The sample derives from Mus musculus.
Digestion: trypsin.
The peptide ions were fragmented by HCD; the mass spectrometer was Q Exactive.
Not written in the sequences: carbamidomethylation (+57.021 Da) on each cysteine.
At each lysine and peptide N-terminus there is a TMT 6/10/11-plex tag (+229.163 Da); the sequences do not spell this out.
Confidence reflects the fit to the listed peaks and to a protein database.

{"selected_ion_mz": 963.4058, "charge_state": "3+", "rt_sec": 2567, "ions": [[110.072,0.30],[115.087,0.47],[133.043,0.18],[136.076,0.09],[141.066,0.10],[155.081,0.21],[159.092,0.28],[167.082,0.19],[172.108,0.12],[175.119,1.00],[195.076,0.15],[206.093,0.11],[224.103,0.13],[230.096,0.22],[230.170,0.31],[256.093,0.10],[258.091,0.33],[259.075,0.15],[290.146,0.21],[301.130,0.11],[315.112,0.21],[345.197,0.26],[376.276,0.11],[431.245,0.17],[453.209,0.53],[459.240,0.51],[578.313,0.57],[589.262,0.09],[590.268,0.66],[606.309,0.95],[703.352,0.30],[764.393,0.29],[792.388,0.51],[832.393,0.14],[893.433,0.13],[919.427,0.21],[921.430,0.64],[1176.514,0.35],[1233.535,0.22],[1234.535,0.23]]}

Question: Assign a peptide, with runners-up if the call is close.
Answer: DNFWEM(ox)GDTGPCGPCSEIHYDR (confident)

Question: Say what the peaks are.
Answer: y1 175.119; b3 606.309; y4 590.268; b5 921.430; a3 578.313; y3 453.209; b4 792.388; b2 459.240; y9 1176.514; internal PC 258.091; cleaved tag 230.170; imm H 110.072; y5 703.352; a4 764.393; imm W 159.092; b1 345.197; y10 M+1 1234.535; internal PC-CO 230.096; y10 1233.535; internal GP 155.081; internal GPC 315.112; y2 290.146; y7 919.427; imm C(cam) 133.043; a2 431.245; y6 832.393; a5 893.433; internal HY 301.130; imm Y 136.076